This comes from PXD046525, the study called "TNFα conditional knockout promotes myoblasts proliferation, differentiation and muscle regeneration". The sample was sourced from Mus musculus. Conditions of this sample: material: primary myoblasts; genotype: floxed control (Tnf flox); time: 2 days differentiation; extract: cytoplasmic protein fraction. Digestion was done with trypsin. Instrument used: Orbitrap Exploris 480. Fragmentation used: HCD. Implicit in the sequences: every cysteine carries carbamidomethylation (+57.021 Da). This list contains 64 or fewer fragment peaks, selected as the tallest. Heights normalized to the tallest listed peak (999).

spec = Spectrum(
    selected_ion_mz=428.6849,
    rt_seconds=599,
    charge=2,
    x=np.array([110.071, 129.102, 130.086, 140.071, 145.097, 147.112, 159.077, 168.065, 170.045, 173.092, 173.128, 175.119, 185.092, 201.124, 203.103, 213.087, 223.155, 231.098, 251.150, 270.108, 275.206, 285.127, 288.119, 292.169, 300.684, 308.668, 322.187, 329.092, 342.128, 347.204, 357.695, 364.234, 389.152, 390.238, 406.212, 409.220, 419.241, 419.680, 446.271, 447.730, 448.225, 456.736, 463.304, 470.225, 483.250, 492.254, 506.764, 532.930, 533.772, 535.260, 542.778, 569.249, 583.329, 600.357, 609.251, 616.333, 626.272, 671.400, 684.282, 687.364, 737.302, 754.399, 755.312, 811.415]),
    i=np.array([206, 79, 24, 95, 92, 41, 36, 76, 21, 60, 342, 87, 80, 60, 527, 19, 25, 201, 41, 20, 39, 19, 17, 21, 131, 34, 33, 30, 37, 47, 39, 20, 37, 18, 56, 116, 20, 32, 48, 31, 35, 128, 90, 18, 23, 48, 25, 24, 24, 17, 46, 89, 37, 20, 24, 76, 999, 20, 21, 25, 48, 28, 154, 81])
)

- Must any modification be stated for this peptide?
  Nope.

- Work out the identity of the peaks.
  175.119 = y1; 203.103 = a2; 213.087 = b2-H2O; 231.098 = b2; 270.108 = b3-H2O; 285.127 = y4++; 288.119 = b3; 322.187 = y2; 409.220 = y3; 419.680 = precursor-H2O++; 569.249 = y4; 609.251 = y5-NH3; 626.272 = y5; 737.302 = y6-H2O; 755.312 = y6

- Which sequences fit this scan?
  - TEGCSFR (0.99)

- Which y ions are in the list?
  y1, y2, y3, y4, y5 and y6.

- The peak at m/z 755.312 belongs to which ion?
  Ion y6 is the peak at m/z 755.312: the last 6 residues (EGCSFR), charge 1+.

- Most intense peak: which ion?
  The peak at m/z 626.272 is y5: the last 5 residues (GCSFR), charge 1+.